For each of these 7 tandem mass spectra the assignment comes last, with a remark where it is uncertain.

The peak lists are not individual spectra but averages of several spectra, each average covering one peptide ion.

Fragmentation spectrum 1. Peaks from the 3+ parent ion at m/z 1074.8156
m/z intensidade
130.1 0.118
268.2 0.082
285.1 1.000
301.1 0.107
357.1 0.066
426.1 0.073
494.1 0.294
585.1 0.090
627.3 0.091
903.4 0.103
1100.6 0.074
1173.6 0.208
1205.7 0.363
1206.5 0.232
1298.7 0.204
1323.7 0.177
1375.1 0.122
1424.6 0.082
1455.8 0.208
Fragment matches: 494.1 y4; 1205.7 y21(2+); 1298.7 y22(2+) +W; 1455.8 y25(2+) +VTN; 627.3 b7; 130.1 y1-NH3; 1424.6 y12-NH3; 285.1 a4
Shortlist:
* VGGVVTNWALVSMNHDTQSC(cam)M(ox)DPNVM(ox)EAK (25%)
* VGGVVTNWALVSM(ox)NHDTQSC(cam)M(ox)DPNVMEAK (15%)
* VGGVVTNWALVSM(ox)NHDTQSC(cam)MDPNVM(ox)EAK (15%)

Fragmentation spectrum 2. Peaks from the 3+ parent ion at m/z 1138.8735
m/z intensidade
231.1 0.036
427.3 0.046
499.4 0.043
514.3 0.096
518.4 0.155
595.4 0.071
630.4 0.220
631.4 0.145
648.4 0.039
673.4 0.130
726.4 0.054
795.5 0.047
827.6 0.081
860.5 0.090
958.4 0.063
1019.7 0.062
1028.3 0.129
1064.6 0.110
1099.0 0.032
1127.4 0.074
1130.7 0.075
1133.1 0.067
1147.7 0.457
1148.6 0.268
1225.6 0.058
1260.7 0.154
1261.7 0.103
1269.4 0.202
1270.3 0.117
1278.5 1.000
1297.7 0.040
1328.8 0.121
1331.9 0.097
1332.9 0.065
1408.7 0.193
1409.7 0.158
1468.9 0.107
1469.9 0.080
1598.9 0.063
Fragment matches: 518.4 y4; 631.4 y5 +I; 1147.7 y9; 1260.7 y10 +L; 1331.9 y11 +A; 1468.9 y12 +H; 1028.3 y17(2+); 1278.5 y23(2+); 630.4 b6; 860.5 b8 +MV; 1269.4 y23-H2O(2+); 514.3 b5-NH3; 1133.1 p-H2O(3+); 1148.6 y9 M+1; 1261.7 y10 M+1; 1332.9 y11 M+1; 1469.9 y12 M+1
Shortlist:
* SSEINVMVPSGGSDGDWVEHALPQQYIHSFK (90%)
Calculated monoisotopic mass: 3413.5987 Da

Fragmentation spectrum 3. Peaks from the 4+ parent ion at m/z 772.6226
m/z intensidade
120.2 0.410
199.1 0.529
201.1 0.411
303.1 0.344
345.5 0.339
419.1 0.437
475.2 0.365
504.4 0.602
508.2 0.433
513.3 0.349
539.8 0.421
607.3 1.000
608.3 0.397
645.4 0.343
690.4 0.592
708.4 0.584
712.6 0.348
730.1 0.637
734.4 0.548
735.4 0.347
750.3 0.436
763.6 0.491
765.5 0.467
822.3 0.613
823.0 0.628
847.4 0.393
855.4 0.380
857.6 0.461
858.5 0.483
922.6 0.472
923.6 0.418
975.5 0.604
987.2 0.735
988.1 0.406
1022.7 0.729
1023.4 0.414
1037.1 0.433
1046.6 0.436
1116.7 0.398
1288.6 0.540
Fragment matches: 303.1 y2 +RK; 475.2 y4 +GD; 975.5 y9; 1288.6 y12 +EAL; 730.1 y14(2+) +AV; 765.5 y15(2+) +A; 823.0 y16(2+) +N(deam); 858.5 y17(2+) +A; 1023.4 y20(2+) +AEE; 508.2 b4; 607.3 b5 +V; 708.4 b6 +T; 855.4 b7 +M(ox); 690.4 b6-H2O; 120.2 Imm-F; 608.3 b5 M+1
Shortlist:
* RFGFVTM(ox)STAEEAN(deam)AAVEALNGTEVGDRK (75%)
* RFGFVTM(ox)STAEEANAAVEALN(deam)GTEVGDRK (25%)

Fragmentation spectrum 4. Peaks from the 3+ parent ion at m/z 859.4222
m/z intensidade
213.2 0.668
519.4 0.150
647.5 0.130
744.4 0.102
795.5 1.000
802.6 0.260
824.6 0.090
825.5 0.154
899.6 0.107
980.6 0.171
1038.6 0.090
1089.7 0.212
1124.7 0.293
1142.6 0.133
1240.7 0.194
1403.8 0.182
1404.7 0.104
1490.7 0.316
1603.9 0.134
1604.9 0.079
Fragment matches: 519.4 y5; 647.5 y6 +Q; 1240.7 y11; 1403.8 y12 +Y; 1490.7 y13 +S; 1603.9 y14 +L; 802.6 y14(2+); 1089.7 y19(2+); 213.2 b2 +VL; 744.4 y7-NH3; 824.6 b8-H2O; 825.5 b8-NH3; 899.6 b16-H2O(2+); 1404.7 y12 M+1; 1604.9 y14 M+1
Shortlist:
* VLVSSNQNMLSYVENHNQSISGR (90%)
Calculated monoisotopic mass: 2575.2449 Da

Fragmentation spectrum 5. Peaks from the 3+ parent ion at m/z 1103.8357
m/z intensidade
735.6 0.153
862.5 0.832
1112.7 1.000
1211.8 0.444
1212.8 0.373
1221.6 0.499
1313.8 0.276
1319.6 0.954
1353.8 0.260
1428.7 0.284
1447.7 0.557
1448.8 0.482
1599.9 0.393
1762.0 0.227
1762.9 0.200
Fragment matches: 1112.7 y10; 1211.8 y11 +V; 1762.0 y16; 735.6 y20(3+); 862.5 b7; 1319.6 b11; 1447.7 b12 +Q; 1212.8 y11 M+1; 1448.8 b12 M+1; 1762.9 y16 M+1
Shortlist:
* RSENM(ox)IDEDNVQTYGNDTVEASNSIHQVK (60%)

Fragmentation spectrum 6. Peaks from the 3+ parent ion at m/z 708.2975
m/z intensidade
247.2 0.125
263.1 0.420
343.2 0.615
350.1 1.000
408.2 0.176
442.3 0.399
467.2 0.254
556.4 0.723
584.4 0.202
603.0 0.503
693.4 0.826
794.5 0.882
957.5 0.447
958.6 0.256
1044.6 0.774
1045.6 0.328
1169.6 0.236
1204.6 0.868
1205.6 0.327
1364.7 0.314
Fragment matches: 343.2 y3 +APR; 442.3 y4 +V; 556.4 y5 +N; 693.4 y6 +H; 794.5 y7 +T; 957.5 y8 +Y; 1044.6 y9 +S; 1204.6 y10 +C(cam); 603.0 y10(2+); 1364.7 y11 +C(cam); 350.1 b3 +SDM(ox); 958.6 y8 M+1; 1045.6 y9 M+1; 1205.6 y10 M+1
Shortlist:
* SDM(ox)YVFC(cam)C(cam)SYTHNVAPR (99%)
Calculated monoisotopic mass: 2121.8707 Da

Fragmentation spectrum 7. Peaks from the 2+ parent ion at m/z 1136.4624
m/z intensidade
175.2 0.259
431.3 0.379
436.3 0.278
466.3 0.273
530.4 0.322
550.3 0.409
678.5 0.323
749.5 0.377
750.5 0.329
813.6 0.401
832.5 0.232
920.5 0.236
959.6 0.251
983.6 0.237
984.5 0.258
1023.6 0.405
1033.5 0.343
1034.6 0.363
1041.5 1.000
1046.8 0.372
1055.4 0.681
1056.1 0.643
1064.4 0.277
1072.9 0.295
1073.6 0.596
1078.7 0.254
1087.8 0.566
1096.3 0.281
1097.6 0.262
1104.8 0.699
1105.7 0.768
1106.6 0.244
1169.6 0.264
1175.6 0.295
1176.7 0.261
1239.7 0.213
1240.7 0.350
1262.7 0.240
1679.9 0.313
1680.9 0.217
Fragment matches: 175.2 y1 +R; 436.3 y3 +FN; 550.3 y4 +N; 678.5 y5 +Q; 749.5 y6 +A; 983.6 y8 +SM(ox); 1097.6 y9 +N; 1239.7 y11 +AA; 530.4 b5; 1033.5 b10; 1175.6 b12 +AA; 920.5 y17-H2O(2+); 1176.7 b12 M+1
Shortlist:
* VPM(ox)AN(deam)GGC(cam)NDAANSM(ox)AQNFNR (95%)
Calculated monoisotopic mass: 2270.9103 Da

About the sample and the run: The material is from Zea mays. Which fragmentation method? HCD. Low-resolution MS/MS; allow 0.5 m/z on fragment masses.